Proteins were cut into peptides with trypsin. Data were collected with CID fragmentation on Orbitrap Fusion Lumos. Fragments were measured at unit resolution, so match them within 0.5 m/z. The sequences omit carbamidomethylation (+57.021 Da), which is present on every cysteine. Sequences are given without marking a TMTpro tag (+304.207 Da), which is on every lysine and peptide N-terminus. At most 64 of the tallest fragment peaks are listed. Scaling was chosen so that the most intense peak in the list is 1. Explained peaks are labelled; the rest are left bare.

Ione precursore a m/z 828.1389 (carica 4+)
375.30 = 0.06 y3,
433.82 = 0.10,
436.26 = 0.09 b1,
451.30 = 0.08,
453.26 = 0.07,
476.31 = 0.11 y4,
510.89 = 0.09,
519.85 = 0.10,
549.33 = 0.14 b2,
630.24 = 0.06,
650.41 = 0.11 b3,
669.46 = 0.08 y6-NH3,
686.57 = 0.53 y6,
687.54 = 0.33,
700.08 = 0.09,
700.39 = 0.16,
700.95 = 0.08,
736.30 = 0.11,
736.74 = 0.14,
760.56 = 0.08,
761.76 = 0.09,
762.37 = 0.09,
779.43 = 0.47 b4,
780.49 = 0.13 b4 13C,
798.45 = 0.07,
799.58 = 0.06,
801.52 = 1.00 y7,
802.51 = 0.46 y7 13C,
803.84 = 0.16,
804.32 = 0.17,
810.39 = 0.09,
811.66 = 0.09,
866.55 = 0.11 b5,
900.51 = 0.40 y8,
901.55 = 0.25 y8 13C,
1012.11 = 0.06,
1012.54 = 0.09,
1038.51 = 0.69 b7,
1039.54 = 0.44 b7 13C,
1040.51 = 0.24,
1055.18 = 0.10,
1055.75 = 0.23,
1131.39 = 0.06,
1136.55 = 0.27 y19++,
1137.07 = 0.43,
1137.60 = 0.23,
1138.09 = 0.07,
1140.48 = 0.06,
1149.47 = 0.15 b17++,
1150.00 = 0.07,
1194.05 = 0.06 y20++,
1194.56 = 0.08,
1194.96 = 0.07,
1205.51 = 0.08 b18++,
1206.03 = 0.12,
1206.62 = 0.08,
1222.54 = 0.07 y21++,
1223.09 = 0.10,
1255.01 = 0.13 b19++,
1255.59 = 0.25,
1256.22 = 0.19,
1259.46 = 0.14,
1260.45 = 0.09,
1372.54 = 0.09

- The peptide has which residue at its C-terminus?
  It is arginine (R).

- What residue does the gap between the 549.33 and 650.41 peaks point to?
  The difference is 101.08, which corresponds to threonine (T), residue mass 101.05.

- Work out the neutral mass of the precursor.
  Neutral mass = 4 × (m/z − 1.00728) = 3308.526 Da.

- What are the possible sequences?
  MLTESGDPEEEEEEEEELVDPLTTVR (0.99)

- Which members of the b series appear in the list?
  b1, b2, b3, b4, b5, b7, b17, b18 and b19.

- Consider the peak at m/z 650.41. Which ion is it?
  m/z 650.41 is due to b3, that is, the first 3 residues (MLT), charge 1+.

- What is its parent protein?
  Cytochrome b-c1 complex subunit 6-like, mitochondrial (UQCRHL, A0A096LP55), residues 9 to 34; it is shared, with other genes numbering 1.

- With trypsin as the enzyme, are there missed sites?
  None present.